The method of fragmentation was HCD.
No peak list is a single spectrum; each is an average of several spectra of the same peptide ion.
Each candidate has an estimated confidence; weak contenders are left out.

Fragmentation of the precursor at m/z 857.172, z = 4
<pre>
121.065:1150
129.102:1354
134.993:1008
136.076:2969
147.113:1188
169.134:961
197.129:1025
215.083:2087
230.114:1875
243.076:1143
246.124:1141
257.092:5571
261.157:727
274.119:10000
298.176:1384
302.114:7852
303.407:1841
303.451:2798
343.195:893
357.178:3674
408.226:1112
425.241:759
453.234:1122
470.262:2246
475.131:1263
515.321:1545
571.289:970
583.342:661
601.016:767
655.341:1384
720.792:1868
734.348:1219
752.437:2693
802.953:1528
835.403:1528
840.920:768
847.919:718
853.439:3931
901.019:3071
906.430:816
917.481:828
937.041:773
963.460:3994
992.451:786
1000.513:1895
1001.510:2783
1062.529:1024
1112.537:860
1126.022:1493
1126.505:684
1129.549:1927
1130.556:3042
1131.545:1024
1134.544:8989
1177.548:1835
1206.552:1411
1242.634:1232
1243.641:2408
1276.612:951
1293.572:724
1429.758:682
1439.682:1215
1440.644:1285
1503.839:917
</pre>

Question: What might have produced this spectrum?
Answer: NLGVINGRNY(+57.02)DDEDILKYVDVGATYYFNK - 0.99

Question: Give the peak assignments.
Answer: 129.102 (y1-H2O); 136.076 (Y immonium); 147.113 (y1); 230.114 (int(GAT)); 261.157 (y2); 408.226 (y3); 475.131 (int(DDED)); 571.289 (y4); 734.348 (y5); 835.403 (y6); 840.920 (y14++); 906.430 (y7); 963.460 (y8); 1062.529 (y9); 1126.022 (y19-NH3++); 1126.505 (y19-NH3++ M+1); 1134.544 (y19++); 1177.548 (y10); 1276.612 (y11); 1439.682 (y12)

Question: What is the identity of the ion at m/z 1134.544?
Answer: mz=1134.544; ion=y19++; description=the last 19 residues (DDEDILKYVDVGATYYFNK), charge 2+

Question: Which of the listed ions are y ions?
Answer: y1, y2, y3, y4, y5, y6, y7, y8, y9, y10, y11, y12, y14 and y19.